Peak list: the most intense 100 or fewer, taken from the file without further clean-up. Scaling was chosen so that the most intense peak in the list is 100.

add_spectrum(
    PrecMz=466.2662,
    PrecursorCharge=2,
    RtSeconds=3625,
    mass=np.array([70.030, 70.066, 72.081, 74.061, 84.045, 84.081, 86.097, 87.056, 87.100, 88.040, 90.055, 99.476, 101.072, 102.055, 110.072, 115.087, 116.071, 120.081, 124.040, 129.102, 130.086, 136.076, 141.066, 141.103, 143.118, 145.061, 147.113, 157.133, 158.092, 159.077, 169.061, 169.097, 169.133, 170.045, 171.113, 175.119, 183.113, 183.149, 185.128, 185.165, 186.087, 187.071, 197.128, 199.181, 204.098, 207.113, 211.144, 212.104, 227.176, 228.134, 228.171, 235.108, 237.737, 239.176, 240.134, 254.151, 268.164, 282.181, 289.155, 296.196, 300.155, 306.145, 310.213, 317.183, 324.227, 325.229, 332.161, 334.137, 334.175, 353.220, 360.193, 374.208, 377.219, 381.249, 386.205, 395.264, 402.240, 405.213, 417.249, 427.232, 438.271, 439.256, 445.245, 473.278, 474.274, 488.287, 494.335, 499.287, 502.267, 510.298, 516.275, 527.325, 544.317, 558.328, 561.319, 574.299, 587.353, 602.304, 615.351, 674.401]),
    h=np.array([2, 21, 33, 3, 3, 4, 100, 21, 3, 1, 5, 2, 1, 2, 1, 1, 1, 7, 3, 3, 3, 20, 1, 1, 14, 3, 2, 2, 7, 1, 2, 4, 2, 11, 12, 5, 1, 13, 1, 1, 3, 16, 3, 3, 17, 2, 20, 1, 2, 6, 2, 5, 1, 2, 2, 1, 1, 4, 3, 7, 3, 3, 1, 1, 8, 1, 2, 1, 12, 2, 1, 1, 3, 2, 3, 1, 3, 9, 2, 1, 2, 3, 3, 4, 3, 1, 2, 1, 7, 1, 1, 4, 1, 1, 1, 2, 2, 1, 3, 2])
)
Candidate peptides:
#1 VAYAPLLNA 0.99
Mods: none
Elemental formula: C44H70N10O12
Calculated mass: 930.5175 Da
Backbone bonds with an ion: 7 of 8
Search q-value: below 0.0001
Stretches of unproven order: V1-A2
Peaks accounted for: 86.10 L/I immonium, 72.08 V immonium, 87.06 N immonium, 70.07 P immonium, 211.14 PL internal, 136.08 Y immonium, 204.10 y2, 187.07 y2-NH3, 143.12 a2, 183.15 PL-CO internal, 334.18 b3, 171.11 b2, 405.21 b4, 324.23 PLL internal, 502.27 b5, 228.13 LN internal, 235.11 AY internal, 90.06 y1, 282.18 APL internal, 169.10 AP internal, 186.09 y2-H2O, 615.35 b6, 474.27 a5, 377.22 a4, 306.15 AYA internal, 445.25 YAPL internal, 87.10 L/I immonium M+1, 300.16 y3-NH3, 199.18 LL-CO internal, 207.11 AY-CO internal, 587.35 a6, 438.27 PLLN internal, 332.16 YAP internal, 227.18 LL internal, 395.26 APLL internal, 141.10 AP-CO internal, 510.30 y5-NH3, 325.23 PLL internal M+1, 317.18 y3

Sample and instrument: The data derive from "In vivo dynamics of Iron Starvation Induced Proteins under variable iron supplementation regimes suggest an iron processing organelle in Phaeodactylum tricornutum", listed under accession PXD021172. Source organism: Phaeodactylum tricornutum. The sample: material: cells. Digestion: trypsin. Source instrument: Q Exactive Plus.